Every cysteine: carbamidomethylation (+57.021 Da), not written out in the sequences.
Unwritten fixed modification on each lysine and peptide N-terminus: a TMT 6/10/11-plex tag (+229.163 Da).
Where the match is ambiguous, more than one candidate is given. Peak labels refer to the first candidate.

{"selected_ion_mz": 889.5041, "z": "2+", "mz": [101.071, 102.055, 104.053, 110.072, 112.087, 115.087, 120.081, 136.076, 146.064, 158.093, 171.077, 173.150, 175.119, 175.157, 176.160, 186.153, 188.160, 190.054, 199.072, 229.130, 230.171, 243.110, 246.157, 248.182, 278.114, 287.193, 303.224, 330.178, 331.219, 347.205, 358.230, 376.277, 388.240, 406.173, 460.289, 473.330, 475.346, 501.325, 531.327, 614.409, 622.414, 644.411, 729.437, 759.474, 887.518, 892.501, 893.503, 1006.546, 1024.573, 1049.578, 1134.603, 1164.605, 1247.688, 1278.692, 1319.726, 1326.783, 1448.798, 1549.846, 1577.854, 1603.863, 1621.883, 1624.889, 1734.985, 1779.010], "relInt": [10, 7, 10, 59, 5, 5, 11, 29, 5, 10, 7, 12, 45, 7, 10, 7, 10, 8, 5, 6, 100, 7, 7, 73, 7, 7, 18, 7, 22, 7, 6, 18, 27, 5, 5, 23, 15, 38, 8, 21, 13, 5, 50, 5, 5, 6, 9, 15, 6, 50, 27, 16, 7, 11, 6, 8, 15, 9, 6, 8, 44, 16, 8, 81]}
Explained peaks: 101.07 [imm. Q], 112.09 [imm. R-NH3], 136.08 [imm. Y], 158.09 [y1-NH3], 175.12 [y1], 229.13 [y2-NH3], 230.17 [whole tag], 243.11 [int(NQ)], 246.16 [y2], 278.11 [int(YN)], 303.22 [a1], 330.18 [y3-NH3], 331.22 [b1], 347.21 [y3], 388.24 [b2], 406.17 [int(YNQ)], 460.29 [y4], 473.33 [a3], 501.33 [b3], 531.33 [y5], 614.41 [b4], 644.41 [y6], 729.44 [b5], 892.50 [b6], 1006.55 [b7], 1049.58 [y9], 1134.60 [b8], 1164.61 [y10], 1247.69 [b9]
Peptide matches:
- TGLIDYNQLALTAR | 0.99
Molecular formula: C76[13C]4H133N20[15N]O24
Calculated monoisotopic mass: 1776.9937 Da
Error: -0.0 ppm
Bonds covered: 13 of 13
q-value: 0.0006
Precursor neutral mass: 1776.994 Da
Residues whose order the peaks leave open: none

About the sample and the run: The biological material was derived from Homo sapiens. Sample details: strain: iPSC line with NKX2-1 GFP and SFTPC tdTomato reporters; material: iPSC-derived alveolar epithelial type 2 cells; genotype: doxycycline-inducible KRAS G12D in AAVS1; extract: whole proteome; tmt mix: doxycycline vs vehicle. Digested with trypsin. Instrument | Q Exactive HF-X. The software merged each recognised isotope cluster into one peak at charge 1.